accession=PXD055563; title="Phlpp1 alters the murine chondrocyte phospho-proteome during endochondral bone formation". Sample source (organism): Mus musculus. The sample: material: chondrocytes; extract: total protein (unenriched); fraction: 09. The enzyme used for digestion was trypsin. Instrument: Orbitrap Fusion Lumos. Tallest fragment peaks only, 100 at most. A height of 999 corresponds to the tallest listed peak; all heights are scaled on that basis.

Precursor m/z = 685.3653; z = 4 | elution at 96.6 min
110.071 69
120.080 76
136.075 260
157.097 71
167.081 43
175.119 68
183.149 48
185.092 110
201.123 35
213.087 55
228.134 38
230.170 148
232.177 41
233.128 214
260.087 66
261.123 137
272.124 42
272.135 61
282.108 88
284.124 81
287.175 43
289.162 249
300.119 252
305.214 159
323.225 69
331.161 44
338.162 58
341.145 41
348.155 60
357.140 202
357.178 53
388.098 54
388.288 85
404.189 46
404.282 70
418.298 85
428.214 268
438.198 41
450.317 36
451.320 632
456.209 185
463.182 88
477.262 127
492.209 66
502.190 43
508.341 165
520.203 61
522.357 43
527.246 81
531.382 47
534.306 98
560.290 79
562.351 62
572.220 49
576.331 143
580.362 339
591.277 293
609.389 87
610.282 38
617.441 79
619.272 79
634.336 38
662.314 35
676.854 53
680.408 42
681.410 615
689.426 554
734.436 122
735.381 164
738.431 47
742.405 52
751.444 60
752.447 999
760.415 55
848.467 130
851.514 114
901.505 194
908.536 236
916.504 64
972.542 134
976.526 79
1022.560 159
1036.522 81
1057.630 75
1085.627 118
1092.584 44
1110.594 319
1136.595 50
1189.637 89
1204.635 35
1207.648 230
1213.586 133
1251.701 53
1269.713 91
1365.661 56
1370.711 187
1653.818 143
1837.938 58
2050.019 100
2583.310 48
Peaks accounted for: 175.119 [y1 +R]; 289.162 [y2 +N]; 404.189 [y3 +N[Deamidated]]; 560.290 [y4 +R]; 338.162 [y5^2 +D]; 1653.818 [y14]; 1837.938 [y16 +AI]; 2050.019 [y18 +PD]; 689.426 [b3 +[TMTpro]-RLD]; 901.505 [b5 +PD]; 972.542 [b6 +A]; 1085.627 [b7 +I]; 1269.713 [b9 +PS]; 272.135 [y2-NH3]; 534.306 [b7-H2O^2]; 1251.701 [b9-H2O]; 1057.630 [a7]; 305.214 [intact tag]
Sequence: [TMTpro]-RLDPDAIPSPIQVIEDDRN[Deamidated]NR, 50%; else [TMTpro]-RIDPDAIPSPIQVIEDDRN[Deamidated]NR, 50%
Neutral mass: 2737.432 Da